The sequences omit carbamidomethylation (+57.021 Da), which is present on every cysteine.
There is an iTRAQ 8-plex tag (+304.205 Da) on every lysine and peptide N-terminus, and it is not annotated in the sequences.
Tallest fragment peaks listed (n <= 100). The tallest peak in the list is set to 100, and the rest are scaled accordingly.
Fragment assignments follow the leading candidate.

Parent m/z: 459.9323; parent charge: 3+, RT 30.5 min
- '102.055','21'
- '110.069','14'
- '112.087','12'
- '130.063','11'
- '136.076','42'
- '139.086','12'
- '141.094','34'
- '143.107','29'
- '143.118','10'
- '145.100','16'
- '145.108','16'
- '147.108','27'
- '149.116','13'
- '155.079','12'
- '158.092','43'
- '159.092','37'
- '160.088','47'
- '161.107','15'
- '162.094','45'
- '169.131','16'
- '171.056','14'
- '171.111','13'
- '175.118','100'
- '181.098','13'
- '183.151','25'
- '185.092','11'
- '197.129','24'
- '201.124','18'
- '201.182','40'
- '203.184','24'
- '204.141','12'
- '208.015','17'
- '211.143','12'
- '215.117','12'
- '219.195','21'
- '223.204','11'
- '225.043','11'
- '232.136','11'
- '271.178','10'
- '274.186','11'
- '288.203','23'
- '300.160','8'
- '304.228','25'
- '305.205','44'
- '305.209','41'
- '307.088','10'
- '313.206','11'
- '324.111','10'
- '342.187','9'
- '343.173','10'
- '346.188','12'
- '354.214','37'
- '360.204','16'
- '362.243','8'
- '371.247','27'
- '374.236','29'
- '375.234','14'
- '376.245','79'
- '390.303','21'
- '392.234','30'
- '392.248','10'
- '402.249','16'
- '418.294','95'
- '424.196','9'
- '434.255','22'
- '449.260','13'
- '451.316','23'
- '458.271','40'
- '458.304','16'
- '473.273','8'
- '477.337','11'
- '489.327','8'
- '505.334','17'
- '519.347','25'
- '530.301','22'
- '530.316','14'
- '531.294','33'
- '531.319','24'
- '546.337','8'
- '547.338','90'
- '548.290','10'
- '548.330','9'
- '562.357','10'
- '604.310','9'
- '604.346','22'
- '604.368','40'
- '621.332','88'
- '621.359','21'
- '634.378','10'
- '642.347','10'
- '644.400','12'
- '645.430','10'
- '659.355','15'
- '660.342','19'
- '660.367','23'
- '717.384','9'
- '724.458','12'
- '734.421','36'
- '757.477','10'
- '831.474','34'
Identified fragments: 102.06 [imm E]; 112.09 [imm R-NH3]; 136.08 [imm Y]; 158.09 [y1-NH3]; 175.12 [y1]; 274.19 [y2]; 354.21 [y3-NH3]; 371.25 [y3]; 390.30 [a1]; 418.29 [b1]; 458.27 [y4]; 519.35 [a2]; 547.34 [b2]; 604.31 [y5-NH3]; 621.33 [y5]; 644.40 [b3]; 717.38 [y6-NH3]; 734.42 [y6]; 757.48 [b4]; 831.47 [y7]
Possible peptides:
- LEPLYSPVR 90%
Calculated mass: 1376.7971 Da; Precursor mass error: -15.9 ppm; Share of listed intensity explained: 34%; Observed mass: 1376.775 Da

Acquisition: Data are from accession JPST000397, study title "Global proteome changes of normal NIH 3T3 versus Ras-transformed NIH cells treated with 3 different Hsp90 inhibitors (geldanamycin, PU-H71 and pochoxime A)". Sample from Mus musculus. Sample conditions: material: cultured fibroblast cells; time: 24 h treatment; medium: DMEM with 10% fetal bovine serum; mixed in run: normal NIH-3T3 and Ras-transformed NIH-3T3 cells treated with vehicle (DMSO), geldanamycin, PU-H71 or pochoxime A. The digesting enzyme was trypsin. These spectra were measured on TripleTOF 5600.